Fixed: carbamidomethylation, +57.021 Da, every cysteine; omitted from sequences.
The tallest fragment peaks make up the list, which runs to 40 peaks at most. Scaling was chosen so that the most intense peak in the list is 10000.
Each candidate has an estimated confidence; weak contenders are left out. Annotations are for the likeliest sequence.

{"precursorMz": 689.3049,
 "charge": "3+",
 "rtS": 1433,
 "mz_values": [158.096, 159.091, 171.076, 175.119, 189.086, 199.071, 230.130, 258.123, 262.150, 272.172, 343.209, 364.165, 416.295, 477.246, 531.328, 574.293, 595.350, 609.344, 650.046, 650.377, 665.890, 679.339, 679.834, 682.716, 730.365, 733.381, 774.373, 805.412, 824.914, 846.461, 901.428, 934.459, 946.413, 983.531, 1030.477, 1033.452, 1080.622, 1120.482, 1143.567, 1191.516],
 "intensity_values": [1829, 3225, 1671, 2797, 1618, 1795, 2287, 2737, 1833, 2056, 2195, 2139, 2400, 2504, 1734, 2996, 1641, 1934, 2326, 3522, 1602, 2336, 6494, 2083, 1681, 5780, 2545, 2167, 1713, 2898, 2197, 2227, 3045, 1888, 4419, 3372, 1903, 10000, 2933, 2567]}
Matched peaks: 175.119 = y1+, 189.086 = a2+, 199.071 = b2-H2O+, 272.172 = y2+, 343.209 = y3+, 730.365 = y13++, 901.428 = y8+, 946.413 = b18++, 1030.477 = y9+, 1143.567 = y10+
Sequence: ESSDSTNTTIEDEDAKAPR (prob. 90%)
Matched intensity: 23%
Bond coverage: 7 of 18
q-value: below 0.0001
From protein: calcium/calmodulin-dependent protein kinase (Camk2b, Q5SVJ0)
Residues whose order the peaks leave open: E1-T6, N7-T9, D12-K16
Further peaks fit a co-eluting peptide: WASSGDAEAQAER (2+), giving 258.123 = b2+, 574.293 = y5+, 774.373 = y7+, 1033.452 = y10+, 1120.482 = y11+

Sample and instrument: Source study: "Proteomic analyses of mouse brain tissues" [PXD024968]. The sample derives from Mus musculus. The study examines brain proteome changes in a creatine transporter (Slc6a8) knockout mouse model of creatine transporter deficiency and the effect of intranasal dodecyl creatine ester treatment. Label-free proteomics was done on cortex, hippocampus, cerebellum, brain stem and muscle from wild-type, vehicle-treated knockout and treated knockout mice (8 per group). This run set holds vehicle-treated knockout and wild-type mice. Digestion: trypsin. For these measurements the instrument was Q Exactive HF and fragmentation was done by HCD.